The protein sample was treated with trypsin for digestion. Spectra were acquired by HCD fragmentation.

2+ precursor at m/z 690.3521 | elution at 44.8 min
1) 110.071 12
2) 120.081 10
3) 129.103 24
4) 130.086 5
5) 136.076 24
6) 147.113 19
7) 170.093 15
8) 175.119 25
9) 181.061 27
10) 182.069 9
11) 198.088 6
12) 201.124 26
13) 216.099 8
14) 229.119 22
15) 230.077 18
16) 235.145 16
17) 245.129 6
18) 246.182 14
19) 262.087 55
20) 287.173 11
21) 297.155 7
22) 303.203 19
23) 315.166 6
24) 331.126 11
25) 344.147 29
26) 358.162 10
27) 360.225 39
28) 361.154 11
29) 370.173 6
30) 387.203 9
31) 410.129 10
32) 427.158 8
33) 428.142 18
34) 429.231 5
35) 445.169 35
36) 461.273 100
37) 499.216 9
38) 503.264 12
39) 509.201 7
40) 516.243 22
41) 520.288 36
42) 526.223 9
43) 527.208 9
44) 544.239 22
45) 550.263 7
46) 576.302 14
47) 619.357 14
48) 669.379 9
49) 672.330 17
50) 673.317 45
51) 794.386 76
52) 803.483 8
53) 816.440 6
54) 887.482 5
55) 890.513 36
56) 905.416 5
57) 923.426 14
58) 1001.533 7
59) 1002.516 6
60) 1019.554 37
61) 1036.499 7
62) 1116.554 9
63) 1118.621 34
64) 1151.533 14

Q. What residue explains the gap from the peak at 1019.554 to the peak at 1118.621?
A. The residue matching the gap of 99.067 is valine (V), residue mass 99.068.

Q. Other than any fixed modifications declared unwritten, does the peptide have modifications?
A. Yes (oxidation on M2).

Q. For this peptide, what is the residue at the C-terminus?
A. Arginine, written R.

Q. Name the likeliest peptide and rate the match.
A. NM[+15.9949]VESLAVPTFR
Est. probability: 99%
Next best: none in contention

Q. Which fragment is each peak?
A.
F immonium	120.081
y1	175.119
b2-CH4SO	198.088
b2	262.087
b3-CH4SO	297.155
b3	361.154
y4-NH3	503.264
y4	520.288
y5	619.357
y7	803.483
y8	890.513
y9	1019.554
y10	1118.621
Likely interfering peptide: VEDLEPFYPDR (2+), giving b2 229.119, b3 344.147, y4 550.263, y6 794.386, y7 923.426, y9 1151.533